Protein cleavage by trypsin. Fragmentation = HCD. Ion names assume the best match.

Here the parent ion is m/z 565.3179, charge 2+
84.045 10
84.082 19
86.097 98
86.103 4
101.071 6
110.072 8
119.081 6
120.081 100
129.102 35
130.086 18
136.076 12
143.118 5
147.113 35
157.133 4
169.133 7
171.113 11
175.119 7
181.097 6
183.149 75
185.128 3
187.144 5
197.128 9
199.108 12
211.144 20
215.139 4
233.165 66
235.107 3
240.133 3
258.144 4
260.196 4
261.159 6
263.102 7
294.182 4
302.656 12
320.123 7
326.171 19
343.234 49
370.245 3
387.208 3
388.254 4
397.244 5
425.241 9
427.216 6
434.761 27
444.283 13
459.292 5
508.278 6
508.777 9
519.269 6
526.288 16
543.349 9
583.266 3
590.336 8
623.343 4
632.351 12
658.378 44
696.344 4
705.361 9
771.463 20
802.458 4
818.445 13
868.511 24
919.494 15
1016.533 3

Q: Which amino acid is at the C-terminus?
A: Lysine [K].

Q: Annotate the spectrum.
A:
y1 +K 147.113
y2 +L 260.196
y3 +Q 388.254
y4 +A 459.292
y5 +M 590.336
y6 +D 705.361
y7 +L 818.445
y8 +T 919.494
y9(2+) +P 508.777
b2 +LP 211.144
y1-H2O 129.102
y1-NH3 130.086
y3-H2O 370.245
b3-H2O 294.182
a2 183.149
int PTLD 427.216
imm. Q-NH3 84.045
imm. K-NH3 84.082
imm. L/I 86.097
imm. Q 101.071

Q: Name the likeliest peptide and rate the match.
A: LPTLDMAQLK
Match confidence: almost certain
Looks chimeric with: FIPIDVTPVK/2 at m/z 564.84, with b2 261.159, y3 343.234, y4 444.283, y5 543.349, y6 658.378, y7 771.463, y8 868.511